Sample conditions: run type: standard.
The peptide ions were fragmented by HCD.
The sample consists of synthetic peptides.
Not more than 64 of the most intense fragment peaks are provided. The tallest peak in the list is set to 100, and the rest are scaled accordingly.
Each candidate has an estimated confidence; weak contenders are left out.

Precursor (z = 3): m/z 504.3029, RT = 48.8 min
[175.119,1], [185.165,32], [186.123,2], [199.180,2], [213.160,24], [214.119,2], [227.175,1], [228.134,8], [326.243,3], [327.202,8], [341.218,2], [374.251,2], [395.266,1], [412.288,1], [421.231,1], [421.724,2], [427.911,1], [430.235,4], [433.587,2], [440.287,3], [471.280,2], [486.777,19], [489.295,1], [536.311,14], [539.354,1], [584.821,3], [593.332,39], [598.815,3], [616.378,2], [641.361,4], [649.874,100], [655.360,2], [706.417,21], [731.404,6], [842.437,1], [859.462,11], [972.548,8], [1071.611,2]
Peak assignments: 175.12 -> y1, 374.25 -> y3, 616.38 -> y5, 731.40 -> y6, 859.46 -> y7, 430.24 -> y7++, 972.55 -> y8, 486.78 -> y8++, 1071.61 -> y9, 536.31 -> y9++, 593.33 -> y10++, 649.87 -> y11++, 433.59 -> y11+++, 706.42 -> y12++, 471.28 -> y12+++, 213.16 -> b2, 326.24 -> b3, 440.29 -> b4, 539.35 -> b5, 842.44 -> y7-NH3, 421.23 -> y7-H2O++, 421.72 -> y7-NH3++, 584.82 -> y10-NH3++, 641.36 -> y11-NH3++, 185.17 -> a2, 186.12 -> int(NV-CO), 199.18 -> int(LL-CO), 214.12 -> int(NV), 227.18 -> int(LL), 228.13 -> int(LN), 327.20 -> int(LNV), 341.22 -> int(LLN)
Leading candidate: VLLNVIQDLEKAR
Probability: 0.99
Modifications: none; Theoretical neutral mass: 1509.8879 Da; Precursor error: -0.7 ppm; Share of listed intensity explained: 97%